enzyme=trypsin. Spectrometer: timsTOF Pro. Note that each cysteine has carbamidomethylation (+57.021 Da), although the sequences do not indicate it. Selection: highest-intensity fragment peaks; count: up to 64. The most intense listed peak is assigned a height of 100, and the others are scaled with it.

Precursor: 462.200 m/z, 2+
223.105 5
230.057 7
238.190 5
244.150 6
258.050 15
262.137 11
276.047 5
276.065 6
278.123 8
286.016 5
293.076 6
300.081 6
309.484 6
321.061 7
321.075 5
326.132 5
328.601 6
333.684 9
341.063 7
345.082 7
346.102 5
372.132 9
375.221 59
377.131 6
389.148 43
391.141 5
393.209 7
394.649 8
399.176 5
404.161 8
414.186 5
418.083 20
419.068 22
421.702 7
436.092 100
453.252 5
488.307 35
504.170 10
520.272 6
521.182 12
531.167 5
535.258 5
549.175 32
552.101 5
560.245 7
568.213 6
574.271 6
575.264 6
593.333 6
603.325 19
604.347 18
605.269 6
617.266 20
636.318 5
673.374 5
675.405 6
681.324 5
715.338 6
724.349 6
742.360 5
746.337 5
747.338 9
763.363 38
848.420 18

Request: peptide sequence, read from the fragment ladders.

A neutral mass of 922.385 Da follows from the precursor at m/z 462.200 with charge 2+.

The y ladder begins at 19.018 (water plus a proton) and is read from the C-terminus:
y2 262.137: +243.119 = a gap, perhaps D + K, or G + W, or R + S
y3 375.221: +113.084 = L/I
y4 488.307: +113.086 = L/I
y5 603.325: +115.018 = D
y6 763.363: +160.038 = C(+57.02)
Taking the last y ion from MH+ leaves 160.03 = C(+57.02)

Take a proton (1.007) as the start and read the b series from the N-terminus:
b2 321.061: +320.054 = maybe C(+57.02) + C(+57.02)
b3 436.092: +115.031 = D
b4 549.175: +113.083 = L/I
Remainder from the last b ion to MH+ minus water: 356.21 = an open gap

Putting the steps together: CCDLL[243.119]. This is not a full sequence. Mass does not tell L from I, so L stands for either.

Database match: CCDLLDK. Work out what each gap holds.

DK accounts for the 243.119 gap (calc. 243.122).
Peptide mass: 922.389 Da (calculated).

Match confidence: 0.98
Peaks accounted for: 262.137: y2+; 276.065: int CD; 293.076: a2+; 321.061: b2+; 375.221: y3+; 389.148: int CDL; 418.083: b3-H2O+; 436.092: b3+; 488.307: y4+; 521.182: a4+; 531.167: b4-H2O+; 549.175: b4+; 603.325: y5+; 746.337: y6-NH3+; 763.363: y6+